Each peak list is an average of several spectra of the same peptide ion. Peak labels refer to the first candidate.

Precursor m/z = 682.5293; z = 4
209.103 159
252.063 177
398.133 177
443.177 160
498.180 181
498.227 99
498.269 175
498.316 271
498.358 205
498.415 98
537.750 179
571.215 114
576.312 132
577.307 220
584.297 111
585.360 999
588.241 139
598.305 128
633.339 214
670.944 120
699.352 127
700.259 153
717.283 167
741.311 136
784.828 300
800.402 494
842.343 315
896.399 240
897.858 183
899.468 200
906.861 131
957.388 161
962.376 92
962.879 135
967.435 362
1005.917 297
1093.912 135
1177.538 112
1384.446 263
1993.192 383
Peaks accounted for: y5+ 598.305, y6+ +T 699.352, y7+ +T 800.402, y8+ +V 899.468, y12++ 741.311, y13++ +S 784.828, y14++ +D 842.343, y15++ +E 906.861, y16++ +T 957.388, y17++ +P 1005.917, y17+++ 670.944, b5+ 588.241, b6+ +E 717.283, y15-H2O++ 897.858, b5-NH3+ 571.215, b6-NH3+ 700.259, int. PTED 443.177
Potential peptides: {"WTDNAEPTEDSSDY[Phospho]HVTTSQHAR": 0.98}
PTMs: phosphorylation on Y14
Calculated monoisotopic mass: 2726.0882 Da
Explained intensity: 39%
Protein: Translation initiation factor IF-2 (infB, P0A705)
Position in protein: 215-237
Protein's organism: Escherichia coli
Order not fixed by the main ion series: W1-A5, S12-H15, S19-R23

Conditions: Sample from Escherichia coli. Fragmentation method: HCD.